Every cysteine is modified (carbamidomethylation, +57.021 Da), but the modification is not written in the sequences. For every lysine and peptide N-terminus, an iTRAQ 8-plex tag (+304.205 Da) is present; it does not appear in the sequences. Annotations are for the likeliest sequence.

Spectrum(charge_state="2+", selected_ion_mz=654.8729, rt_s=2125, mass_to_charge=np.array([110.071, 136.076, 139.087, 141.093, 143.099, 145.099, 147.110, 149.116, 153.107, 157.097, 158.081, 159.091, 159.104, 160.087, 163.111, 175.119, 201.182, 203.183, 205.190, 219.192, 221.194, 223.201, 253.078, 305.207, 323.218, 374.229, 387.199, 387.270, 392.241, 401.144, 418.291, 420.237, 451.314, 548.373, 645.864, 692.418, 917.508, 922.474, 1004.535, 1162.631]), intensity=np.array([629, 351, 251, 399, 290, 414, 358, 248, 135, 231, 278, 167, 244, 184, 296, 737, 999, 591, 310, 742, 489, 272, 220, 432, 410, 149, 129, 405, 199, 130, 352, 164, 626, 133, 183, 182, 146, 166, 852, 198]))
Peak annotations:
y1 175.119
y3 387.270
b1 392.241
prec-H2O++ 645.864
y9 917.508
b7 922.474
Top candidate: SASGISDVLR
Certainty: 50%
Observed mass: 1307.731 Da

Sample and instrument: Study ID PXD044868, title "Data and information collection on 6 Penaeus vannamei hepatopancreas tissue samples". In terms of species, the sample is from Penaeus vannamei. Hepatopancreas protein extraction, iTRAQ labelling of pooled subgroups (3 per group), LC-MS/MS on a Q Exactive HF. Experimental condition: material: hepatopancreas; treatment: white spot syndrome virus infection; time: 12 h post infection. The protein sample was treated with trypsin for digestion. For these measurements the instrument was Q Exactive HF.